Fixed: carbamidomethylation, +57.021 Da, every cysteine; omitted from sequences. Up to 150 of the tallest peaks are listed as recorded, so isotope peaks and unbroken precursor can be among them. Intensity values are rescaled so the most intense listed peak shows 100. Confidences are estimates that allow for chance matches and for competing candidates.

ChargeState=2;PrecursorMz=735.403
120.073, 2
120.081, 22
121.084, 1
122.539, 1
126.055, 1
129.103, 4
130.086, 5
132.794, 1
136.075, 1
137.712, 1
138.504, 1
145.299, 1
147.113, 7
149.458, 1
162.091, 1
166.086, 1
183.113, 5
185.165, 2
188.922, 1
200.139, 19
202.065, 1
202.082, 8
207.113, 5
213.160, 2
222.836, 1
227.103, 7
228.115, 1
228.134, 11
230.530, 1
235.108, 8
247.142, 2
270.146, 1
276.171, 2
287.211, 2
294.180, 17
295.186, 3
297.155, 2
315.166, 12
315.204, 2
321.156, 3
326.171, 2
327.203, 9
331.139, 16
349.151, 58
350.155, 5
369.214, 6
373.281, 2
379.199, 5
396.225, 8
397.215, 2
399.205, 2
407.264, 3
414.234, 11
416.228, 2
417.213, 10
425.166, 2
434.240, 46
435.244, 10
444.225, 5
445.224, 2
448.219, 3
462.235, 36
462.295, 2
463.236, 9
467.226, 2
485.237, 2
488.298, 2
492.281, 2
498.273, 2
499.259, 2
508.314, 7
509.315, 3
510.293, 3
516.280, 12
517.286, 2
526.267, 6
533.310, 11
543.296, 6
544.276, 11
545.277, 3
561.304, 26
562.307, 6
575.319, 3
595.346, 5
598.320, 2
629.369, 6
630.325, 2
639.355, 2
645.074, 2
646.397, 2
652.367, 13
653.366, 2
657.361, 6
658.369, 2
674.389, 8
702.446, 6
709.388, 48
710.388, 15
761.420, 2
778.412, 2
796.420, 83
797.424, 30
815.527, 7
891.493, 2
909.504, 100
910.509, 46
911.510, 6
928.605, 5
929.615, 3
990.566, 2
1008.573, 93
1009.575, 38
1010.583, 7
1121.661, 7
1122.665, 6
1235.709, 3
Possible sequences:
1) FSNIVLSGGSTLFK (very high)
Modifications: none | Intensity explained: 86% | Neutral mass: 1468.791 Da | Stretches of unproven order: F1-S2
Peaks accounted for: 909.504 = y9+, 1008.573 = y10+, 796.420 = y8+, 349.151 = b3+, 709.388 = y7+, 434.240 = a4+, 910.509 = y9+ isotope, 1009.575 = y10+ isotope, 462.235 = b4+, 797.424 = y8+ isotope, 561.304 = b5+, 120.081 = imm F, 200.139 = internal NI-CO, 294.180 = y2+, 331.139 = b3-H2O+, 710.388 = y7+ isotope, 652.367 = y6+, 315.166 = internal SNI, 414.234 = internal SNIV, 544.276 = b5-NH3+, 228.134 = internal NI, 533.310 = a5+, 435.244 = a4+ isotope, 463.236 = b4+ isotope, 327.203 = internal NIV, 235.108 = b2+, 674.389 = b6+, 202.082 = internal SN, 147.113 = y1+, 1121.661 = y11+, 508.314 = y4+, 1010.583 = y10+ 2nd isotope, 911.510 = y9+ 2nd isotope, 657.361 = b6-NH3+, 543.296 = b5-H2O+, 1122.665 = y11+ isotope, 562.307 = b5+ isotope, 350.155 = b3+ isotope, 207.113 = a2+, 444.225 = b4-H2O+, 130.086 = y1-NH3+, 595.346 = y5+, 129.103 = y1-H2O+, 545.277 = b5-NH3+ isotope, 407.264 = y3+, 295.186 = y2+ isotope, 321.156 = a3+, 1235.709 = y12+, 509.315 = y4+ isotope, 297.155 = internal SNI-H2O, 990.566 = y10-H2O+, 658.369 = b6-NH3+ isotope, 891.493 = y9-H2O+, 213.160 = internal IV, 778.412 = y8-H2O+, 646.397 = a6+, 445.224 = b4-H2O+ isotope, 761.420 = b7+, 653.366 = y6+ isotope, 185.165 = internal IV-CO, 276.171 = y2-H2O+, 121.084 = imm F isotope

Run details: Biological source: Homo sapiens. Fragmentation method: HCD.